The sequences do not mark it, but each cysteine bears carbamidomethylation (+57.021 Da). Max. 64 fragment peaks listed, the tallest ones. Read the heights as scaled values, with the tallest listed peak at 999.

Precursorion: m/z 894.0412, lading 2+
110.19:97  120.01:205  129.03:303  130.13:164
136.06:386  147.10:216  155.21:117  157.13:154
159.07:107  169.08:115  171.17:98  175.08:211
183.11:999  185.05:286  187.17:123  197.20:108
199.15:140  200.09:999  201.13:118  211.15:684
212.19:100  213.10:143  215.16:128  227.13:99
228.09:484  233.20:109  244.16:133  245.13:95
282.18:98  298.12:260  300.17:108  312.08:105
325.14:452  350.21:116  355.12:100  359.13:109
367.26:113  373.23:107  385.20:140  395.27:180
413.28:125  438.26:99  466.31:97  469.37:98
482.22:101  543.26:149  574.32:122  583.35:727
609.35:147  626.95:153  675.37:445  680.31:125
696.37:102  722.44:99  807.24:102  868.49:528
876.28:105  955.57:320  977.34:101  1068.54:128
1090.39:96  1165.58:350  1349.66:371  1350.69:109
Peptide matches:
  NIPIPSPLSPVEGILIK	secure
Molecular formula: C84H143N19O23 | Theoretical neutral mass: 1786.0604 Da | Precursor mass error: +4.2 ppm | Explained intensity: 50% | Bonds covered: 11 of 16 | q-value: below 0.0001 | Measured neutral mass: 1786.068 Da
Peak assignments: 129.03 y1-H2O, 147.10 y1, 200.09 a2, 211.15 b2-NH3, 228.09 b2, 325.14 b3, 355.12 y3-H2O, 373.23 y3, 438.26 b4, 469.37 y4-NH3 or y9-H2O++, 543.26 y5, 583.35 y11++, 626.95 y12++, 675.37 y13++, 868.49 y8, 955.57 y9, 1068.54 y10, 1165.58 y11, 1349.66 y13, 1350.69 y13 isotope

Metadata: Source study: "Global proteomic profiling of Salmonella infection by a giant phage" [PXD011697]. The sample originates from Salmonella phage SPN3US. Recorded for this sample: material: cells; medium: M9CA medium with glucose. Digestion: trypsin. The instrument used was Orbitrap Fusion Lumos. Fragment masses are of low resolution, good to about 0.5 m/z.